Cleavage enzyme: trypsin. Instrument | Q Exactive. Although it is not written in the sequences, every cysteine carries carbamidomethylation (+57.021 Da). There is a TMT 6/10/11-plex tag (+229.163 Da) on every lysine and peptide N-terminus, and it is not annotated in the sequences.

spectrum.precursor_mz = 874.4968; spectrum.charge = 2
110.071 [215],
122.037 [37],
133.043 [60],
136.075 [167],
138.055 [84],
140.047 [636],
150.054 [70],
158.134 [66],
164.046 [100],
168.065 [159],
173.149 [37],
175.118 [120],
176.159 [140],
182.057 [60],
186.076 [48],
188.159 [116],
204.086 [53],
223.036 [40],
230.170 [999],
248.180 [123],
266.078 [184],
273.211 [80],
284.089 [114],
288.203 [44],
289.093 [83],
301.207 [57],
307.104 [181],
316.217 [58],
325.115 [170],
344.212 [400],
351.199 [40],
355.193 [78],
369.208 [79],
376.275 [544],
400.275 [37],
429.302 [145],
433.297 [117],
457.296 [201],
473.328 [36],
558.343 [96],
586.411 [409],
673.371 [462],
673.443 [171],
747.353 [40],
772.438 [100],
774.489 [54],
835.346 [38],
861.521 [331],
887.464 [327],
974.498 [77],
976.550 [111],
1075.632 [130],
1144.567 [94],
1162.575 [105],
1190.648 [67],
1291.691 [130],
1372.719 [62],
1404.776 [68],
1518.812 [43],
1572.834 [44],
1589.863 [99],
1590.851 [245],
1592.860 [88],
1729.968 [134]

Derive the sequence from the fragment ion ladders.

A precursor at m/z 874.4968 with charge 2+ means a neutral mass of 1746.979 Da.

In the y series, reading runs from the C-terminus and begins at water plus a proton (19.018):
y1 376.275: +357.257 = K(+229.16)
y3 586.411: +210.136 = a mass that would fit L/I + P
y4 673.443: +87.032 = S
y5 774.489: +101.046 = T
y6 861.521: +87.032 = S
y7 976.550: +115.029 = D
y9 1190.648: +214.098 = a mass that would fit D + V
y10 1291.691: +101.043 = T
y11 1404.776: +113.085 = L/I
From the last y ion to the intact peptide (MH+): 343.21 = N with the terminal +229.16

The b series is read from the N-terminus and starts from a proton (1.007):
b1 344.212: +343.205 = N with the terminal +229.16
b2 457.296: +113.084 = L/I
b3 558.343: +101.047 = T
b4 673.371: +115.028 = D
b5 772.438: +99.067 = V
b6 887.464: +115.026 = D
b7 974.498: +87.034 = S
b9 1162.575: +188.077 = a mass that would fit G + M, or S + T
b11 1372.719: +210.144 = a mass that would fit L/I + P
Last b -> MH+ - H2O (whole peptide): 357.26 = K(+229.16)

So far the sequence reads NLTDVDSTS(210.144 Da)K, with masses in place of the unread parts. L is written for L/I.

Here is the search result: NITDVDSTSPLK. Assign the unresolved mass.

210.144 = PL (calculated 210.137)
The whole peptide comes to 1746.977 Da, against 1746.979 measured.

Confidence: very strong
Assigned peaks: cleaved tag = 230.170; a1 = 316.217; b1 = 344.212; y1 = 376.275; a2 = 429.302; b2 = 457.296; b3 = 558.343; y3 = 586.411; b4 = 673.371; y4 = 673.443; b5 = 772.438; y5 = 774.489; y6 = 861.521; b6 = 887.464; b7 = 974.498; y7 = 976.550; b9-H2O = 1144.567; b9 = 1162.575; y9 = 1190.648; y10 = 1291.691; b11 = 1372.719; y11 = 1404.776